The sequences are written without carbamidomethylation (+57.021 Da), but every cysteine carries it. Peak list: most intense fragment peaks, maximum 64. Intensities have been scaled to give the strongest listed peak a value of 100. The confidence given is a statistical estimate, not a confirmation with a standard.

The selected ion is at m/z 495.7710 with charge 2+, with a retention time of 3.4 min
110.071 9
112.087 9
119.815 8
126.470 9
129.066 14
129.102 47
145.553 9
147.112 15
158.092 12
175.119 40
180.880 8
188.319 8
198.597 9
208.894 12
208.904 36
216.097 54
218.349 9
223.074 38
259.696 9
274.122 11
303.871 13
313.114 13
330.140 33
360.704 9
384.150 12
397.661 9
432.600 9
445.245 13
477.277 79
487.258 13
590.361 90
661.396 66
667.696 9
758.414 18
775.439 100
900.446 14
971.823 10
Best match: TNNAISSKR (prob. 99%)
Formula: C39H71N15O15
Share of listed intensity explained: 63%
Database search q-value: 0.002
Protein: Serine/threonine-protein kinase Nek1 (NEK1, Q96PY6)
Location: 702-710
Taxon: Homo sapiens
Precursor neutral mass: 989.527 Da
Fragment matches: immonium R-NH3 (112.09), y1-NH3 (158.09), y1 (175.12), b2 (216.10), b3-NH3 (313.11), b3 (330.14), b4-NH3 (384.15), y8(2+) (445.25), y4 (477.28), parent-NH3(2+) (487.26), y5 (590.36), y6 (661.40), y7-NH3 (758.41), y7 (775.44)

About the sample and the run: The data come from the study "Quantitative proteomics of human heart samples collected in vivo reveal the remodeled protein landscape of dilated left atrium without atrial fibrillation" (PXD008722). Species sampled: Homo sapiens. Experimental condition: material: right atrium biopsy; clinical group: mitral valve regurgitation; fraction: 7. Protein digestion was performed with trypsin. MS/MS on Q Exactive, fragmentation by HCD.